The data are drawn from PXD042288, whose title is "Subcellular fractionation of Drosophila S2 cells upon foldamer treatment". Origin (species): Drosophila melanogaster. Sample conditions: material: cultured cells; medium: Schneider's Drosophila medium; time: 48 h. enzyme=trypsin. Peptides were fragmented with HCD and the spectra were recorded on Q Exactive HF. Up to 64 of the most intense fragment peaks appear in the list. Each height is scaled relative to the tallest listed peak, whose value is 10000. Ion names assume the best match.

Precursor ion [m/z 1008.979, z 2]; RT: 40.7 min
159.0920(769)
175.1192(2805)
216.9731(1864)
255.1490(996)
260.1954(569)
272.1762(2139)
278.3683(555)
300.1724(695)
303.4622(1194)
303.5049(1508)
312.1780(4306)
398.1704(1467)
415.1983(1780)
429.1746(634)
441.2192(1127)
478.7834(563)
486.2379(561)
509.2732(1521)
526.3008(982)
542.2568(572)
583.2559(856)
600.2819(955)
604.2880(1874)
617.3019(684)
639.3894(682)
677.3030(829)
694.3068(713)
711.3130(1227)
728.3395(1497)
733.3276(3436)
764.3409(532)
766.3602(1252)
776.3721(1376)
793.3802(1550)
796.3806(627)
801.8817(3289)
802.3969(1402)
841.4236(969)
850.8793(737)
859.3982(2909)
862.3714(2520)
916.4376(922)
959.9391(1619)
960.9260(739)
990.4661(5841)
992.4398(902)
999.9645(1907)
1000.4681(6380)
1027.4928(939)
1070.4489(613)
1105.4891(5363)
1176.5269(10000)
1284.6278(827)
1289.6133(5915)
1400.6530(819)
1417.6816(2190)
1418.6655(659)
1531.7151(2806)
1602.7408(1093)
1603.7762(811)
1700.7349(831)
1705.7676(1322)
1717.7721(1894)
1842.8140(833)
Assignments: 175.1192 (y1 +R) | 312.1780 (y2 +H) | 441.2192 (y3 +E) | 604.2880 (y4 +Y) | 733.3276 (y5 +E) | 862.3714 (y6 +E) | 990.4661 (y7 +K) | 1105.4891 (y8 +D) | 1176.5269 (y9 +A) | 1289.6133 (y10 +L) | 1417.6816 (y11 +Q) | 1531.7151 (y12 +N) | 766.3602 (y12 2+) | 1602.7408 (y13 +A) | 801.8817 (y13 2+) | 1717.7721 (y14 +D) | 859.3982 (y14 2+) | 300.1724 (b2 +WL) | 415.1983 (b3 +D) | 486.2379 (b4 +A) | 600.2819 (b5 +N) | 728.3395 (b6 +Q) | 841.4236 (b7 +L) | 1027.4928 (b9 +AD) | 1284.6278 (b11 +KE) | 1705.7676 (b14 +EYE) | 1842.8140 (b15 +H) | 1400.6530 (y11-NH3) | 793.3802 (y13-NH3 2+) | 1700.7349 (y14-NH3) | 850.8793 (y14-NH3 2+) | 583.2559 (b5-NH3) | 711.3130 (b6-NH3) | 272.1762 (a2) | 999.9645 (p-H2O 2+) | 1000.4681 (p-NH3 2+) | 429.1746 (int(DANQ)) | 159.0920 (imm(W))
Peptide: WLDANQLADKEEYEHR, secure, 99%
PTMs: none
Explained intensity: 78%
Cleavages seen: 14 of 15
Protein's organism: Drosophila melanogaster
Precursor neutral mass: 2015.943 Da